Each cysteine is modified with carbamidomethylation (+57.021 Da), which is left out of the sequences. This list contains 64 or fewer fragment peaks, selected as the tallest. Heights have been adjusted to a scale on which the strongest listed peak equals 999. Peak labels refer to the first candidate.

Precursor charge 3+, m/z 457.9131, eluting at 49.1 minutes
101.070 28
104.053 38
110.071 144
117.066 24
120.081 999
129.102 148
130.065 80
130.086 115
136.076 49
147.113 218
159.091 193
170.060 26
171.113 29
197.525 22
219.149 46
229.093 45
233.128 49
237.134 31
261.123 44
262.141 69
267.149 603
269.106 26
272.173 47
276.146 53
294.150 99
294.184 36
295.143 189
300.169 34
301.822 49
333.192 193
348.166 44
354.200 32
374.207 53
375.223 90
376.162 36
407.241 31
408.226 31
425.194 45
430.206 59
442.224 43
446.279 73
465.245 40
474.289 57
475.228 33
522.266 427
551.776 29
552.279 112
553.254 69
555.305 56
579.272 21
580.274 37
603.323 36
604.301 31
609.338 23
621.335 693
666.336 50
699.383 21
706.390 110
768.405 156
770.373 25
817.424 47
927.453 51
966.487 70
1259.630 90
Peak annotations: 147.113 is y1 +K, 333.192 is y2 +W, 446.279 is y3 +L, 609.338 is y4 +Y, 706.390 is y5 +P, 551.776 is y8^2+ +HMQ, 171.113 is b2 +LG, 407.241 is b4 +VH, 666.336 is b6 +MQ, 129.102 is y1-H2O, 130.086 is y1-NH3, 817.424 is y6-NH3, 604.301 is b10-H2O^2+, 374.207 is internal PYL, 425.194 is internal GVHM, 101.070 is imm(Q), 104.053 is imm(M), 110.071 is imm(H), 136.076 is imm(Y), 159.091 is imm(W)
Likeliest peptide: LGVHMQPYLWK
Conf.: very strong
Modified residues: none; Monoisotopic mass: 1370.7169 Da; Precursor error: +0.4 ppm; Explained intensity: 25%; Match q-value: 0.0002; Neutral mass: 1370.717 Da; Specificity: one end was not made by the enzyme

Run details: Species sampled: Sordaria macrospora. Digestion enzyme: trypsin.